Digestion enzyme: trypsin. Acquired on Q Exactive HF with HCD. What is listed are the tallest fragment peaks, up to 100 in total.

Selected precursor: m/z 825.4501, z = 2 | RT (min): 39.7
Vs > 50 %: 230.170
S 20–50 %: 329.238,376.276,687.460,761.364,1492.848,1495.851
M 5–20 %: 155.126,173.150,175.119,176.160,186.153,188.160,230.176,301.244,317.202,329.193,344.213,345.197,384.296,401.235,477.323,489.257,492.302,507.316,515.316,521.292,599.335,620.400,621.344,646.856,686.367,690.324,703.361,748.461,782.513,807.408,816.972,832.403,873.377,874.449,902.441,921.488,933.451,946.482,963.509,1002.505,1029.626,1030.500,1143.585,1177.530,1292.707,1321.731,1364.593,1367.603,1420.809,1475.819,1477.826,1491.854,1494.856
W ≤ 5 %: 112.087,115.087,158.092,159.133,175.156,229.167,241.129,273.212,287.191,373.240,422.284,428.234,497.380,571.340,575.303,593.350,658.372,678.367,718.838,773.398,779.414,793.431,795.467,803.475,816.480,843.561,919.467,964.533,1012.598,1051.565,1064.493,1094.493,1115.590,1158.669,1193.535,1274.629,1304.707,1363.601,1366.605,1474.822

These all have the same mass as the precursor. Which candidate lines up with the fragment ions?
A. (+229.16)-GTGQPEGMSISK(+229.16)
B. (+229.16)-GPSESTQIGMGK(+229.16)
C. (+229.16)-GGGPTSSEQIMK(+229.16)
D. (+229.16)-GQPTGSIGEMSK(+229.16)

Candidate C, (+229.16)-GGGPTSSEQIMK(+229.16). b and y ions with a match: 3 for A, 3 for B, 16 for C and 3 for D.

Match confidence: 99%
Marked peaks: 230.170 = cleaved tag; 287.191 = b1; 344.213 = b2; 373.240 = a3; 376.276 = y1; 401.235 = b3; 507.316 = y2; 571.340 = a5; 599.335 = b5; 620.400 = y3; 658.372 = a6; 686.367 = b6; 748.461 = y4; 773.398 = b7; 874.449 = a8; 902.441 = b8; 964.533 = y6; 1002.505 = a9; 1030.500 = b9; 1051.565 = y7; 1115.590 = a10; 1143.585 = b10; 1274.629 = b11
Likely co-fragmented peptide: (+229.16)-VYEGERPLTK(+229.16)/2 at m/z 825.49, with 477.323 = y2; 492.302 = b2; 621.344 = b3; 678.367 = b4; 687.460 = y4; 807.408 = b5; 843.561 = y5; 963.509 = b6; 1029.626 = y7; 1158.669 = y8; 1321.731 = y9